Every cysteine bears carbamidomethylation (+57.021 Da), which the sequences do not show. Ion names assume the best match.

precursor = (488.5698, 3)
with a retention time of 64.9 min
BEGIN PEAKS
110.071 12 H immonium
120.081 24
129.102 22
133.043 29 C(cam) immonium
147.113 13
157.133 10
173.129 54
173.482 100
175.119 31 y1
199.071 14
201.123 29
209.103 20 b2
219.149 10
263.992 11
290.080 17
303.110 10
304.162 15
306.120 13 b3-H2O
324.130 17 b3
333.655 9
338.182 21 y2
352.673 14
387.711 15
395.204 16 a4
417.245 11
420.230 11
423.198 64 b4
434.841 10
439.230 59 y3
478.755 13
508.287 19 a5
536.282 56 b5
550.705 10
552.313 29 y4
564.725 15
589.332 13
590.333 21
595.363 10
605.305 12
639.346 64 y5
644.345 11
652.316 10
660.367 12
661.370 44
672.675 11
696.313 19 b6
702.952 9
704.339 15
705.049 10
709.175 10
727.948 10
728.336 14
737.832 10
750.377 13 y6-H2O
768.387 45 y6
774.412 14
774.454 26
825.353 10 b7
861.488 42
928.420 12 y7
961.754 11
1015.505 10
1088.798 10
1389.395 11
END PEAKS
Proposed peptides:
  HADVLCESLTYR | 99%
Modifications: only the fixed ones; Calculated mass: 1462.6875 Da; Precursor error: +0.1 ppm; Cleavages seen: 10 of 11; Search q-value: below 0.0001; Protein match: Mannose-6-phosphate isomerase (CHLRE_02g147650v5, A0A2K3E3M9); Neutral mass: 1462.688 Da

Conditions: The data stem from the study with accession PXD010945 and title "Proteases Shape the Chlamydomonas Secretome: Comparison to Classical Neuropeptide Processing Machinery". Species: Chlamydomonas reinhardtii. Conditions of this sample: material: soluble secretome of mating gametes; extract: SDS-PAGE gel slice, tryptic digest. Cleaved with trypsin. Spectra from Orbitrap Fusion, fragmentation method HCD.